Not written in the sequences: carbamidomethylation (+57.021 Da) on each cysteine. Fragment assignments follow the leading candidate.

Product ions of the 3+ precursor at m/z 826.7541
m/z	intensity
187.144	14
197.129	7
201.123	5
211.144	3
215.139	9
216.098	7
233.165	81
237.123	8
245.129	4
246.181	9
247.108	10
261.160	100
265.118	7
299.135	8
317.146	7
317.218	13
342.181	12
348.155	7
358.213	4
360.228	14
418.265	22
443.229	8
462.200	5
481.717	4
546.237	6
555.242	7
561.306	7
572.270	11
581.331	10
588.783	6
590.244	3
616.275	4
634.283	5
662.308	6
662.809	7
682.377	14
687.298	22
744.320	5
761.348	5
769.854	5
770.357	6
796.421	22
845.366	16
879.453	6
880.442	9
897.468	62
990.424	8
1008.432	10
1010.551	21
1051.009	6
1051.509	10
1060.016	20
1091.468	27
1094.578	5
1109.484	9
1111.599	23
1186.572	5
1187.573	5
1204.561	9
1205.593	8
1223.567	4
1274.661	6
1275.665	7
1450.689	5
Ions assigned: b2+ at 261.160, a2+ at 233.165, y8+ at 897.468, y10+ at 1111.599, internal PPFTED at 687.298, y4+ at 418.265, y7+ at 796.421, y9+ at 1010.551, y19++ at 1060.016, internal TI-CO at 187.144, b3+ at 360.228, y6+ at 682.377, y3+ at 317.218, internal PPF at 342.181, internal PPFTE at 572.270, internal TY-H2O at 247.108, y19-NH3++ at 1051.509, y5+ at 581.331, y2+ at 246.181, internal TI at 215.139, y8-NH3+ at 880.442, internal PPFT at 443.229, internal TY-CO at 237.123, internal TNT-H2O at 299.135, internal VP at 197.129, internal TNT at 317.146, internal TN at 216.098, internal TY at 265.118, y11+ iso1 at 1275.665, y11+ at 1274.661, y19-H2O++ at 1051.009, y8-H2O+ at 879.453, y10-NH3+ at 1094.578, b11-H2O+ iso1 at 1187.573, b11-H2O+ at 1186.572, y4-NH3++ at 201.123, b13-H2O+ at 1450.689, internal PF at 245.129, internal PFTED at 590.244
Best match: LFVPPFTEDGTYTITNTYTAVK
Assignment confidence: confident
Formula: C116H172N24O36
Monoisotopic mass: 2477.2366 Da
Precursor mass error: +1.6 ppm
Explained intensity: 77%
Backbone bonds with an ion: 12 of 21
Observed mass: 2477.240 Da

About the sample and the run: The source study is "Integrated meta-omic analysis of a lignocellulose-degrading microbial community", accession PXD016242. Conditions of this sample: organism: SEM1b microbial consortium (Ruminiclostridium thermocellum, Coprothermobacter proteolyticus, Methanothermobacter thermautotrophicus and others); material: cells from culture; medium: spruce cellulose medium; time: 13 h. Cleaved with trypsin. The spectra come from Q Exactive, and fragmentation was by HCD.